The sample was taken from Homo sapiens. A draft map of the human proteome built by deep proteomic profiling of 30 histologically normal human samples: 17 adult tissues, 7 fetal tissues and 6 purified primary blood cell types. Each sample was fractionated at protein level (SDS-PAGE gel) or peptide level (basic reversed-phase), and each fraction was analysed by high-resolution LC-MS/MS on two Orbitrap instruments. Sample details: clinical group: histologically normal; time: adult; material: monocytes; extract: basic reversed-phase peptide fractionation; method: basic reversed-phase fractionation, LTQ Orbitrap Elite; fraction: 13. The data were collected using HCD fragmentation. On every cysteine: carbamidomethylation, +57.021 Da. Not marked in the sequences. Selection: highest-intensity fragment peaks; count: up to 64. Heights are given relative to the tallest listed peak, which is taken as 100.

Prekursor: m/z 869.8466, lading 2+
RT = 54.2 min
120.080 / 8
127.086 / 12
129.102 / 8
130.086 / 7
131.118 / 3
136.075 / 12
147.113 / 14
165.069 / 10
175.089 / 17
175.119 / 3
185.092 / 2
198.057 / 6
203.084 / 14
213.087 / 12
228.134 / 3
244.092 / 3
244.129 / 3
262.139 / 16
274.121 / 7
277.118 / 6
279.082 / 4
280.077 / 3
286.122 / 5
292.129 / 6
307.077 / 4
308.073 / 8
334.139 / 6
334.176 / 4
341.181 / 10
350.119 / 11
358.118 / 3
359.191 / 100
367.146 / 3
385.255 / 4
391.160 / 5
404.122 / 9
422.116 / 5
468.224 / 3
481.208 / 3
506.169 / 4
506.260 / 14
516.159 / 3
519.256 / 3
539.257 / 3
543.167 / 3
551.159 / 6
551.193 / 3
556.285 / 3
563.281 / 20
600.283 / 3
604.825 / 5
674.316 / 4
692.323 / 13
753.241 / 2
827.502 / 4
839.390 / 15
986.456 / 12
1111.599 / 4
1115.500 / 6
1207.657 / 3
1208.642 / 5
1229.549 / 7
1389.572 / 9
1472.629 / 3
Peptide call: AMM[+15.9949]CNEFFEGFPDK - 98%
PTMs: oxidation on M3
Chemical formula: C76H107N17O24S3
Precursor mass error: -2.9 ppm
Matched intensity: 76%
Neutral mass: 1737.679 Da
Stretches of unproven order: A1-M2
Marked peaks: 120.080: F immonium, 129.102: y1-18, 130.086: y1-17, 147.113: y1, 175.089: a2, 185.092: internal PD-28, 203.084: b2, 213.087: internal PD, 244.092: internal NE, 244.129: y2-18, 262.139: y2, 277.118: internal EF, 279.082: internal MM[+15.9949], 280.077: internal M[+15.9949]C-28, 286.122: b3-64, 308.073: internal M[+15.9949]C, 334.139: internal FEG, 341.181: y3-18, 350.119: b3, 359.191: y3, 391.160: internal NEF, 404.122: internal CNE, 422.116: internal M[+15.9949]CN, 481.208: internal FFEG, 506.260: y4, 551.159: internal M[+15.9949]CNE, 551.193: internal CNEF, 563.281: y5, 674.316: y6-18, 692.323: y6, 753.241: b6, 839.390: y7, 986.456: y8, 1115.500: y9, 1229.549: y10, 1389.572: y11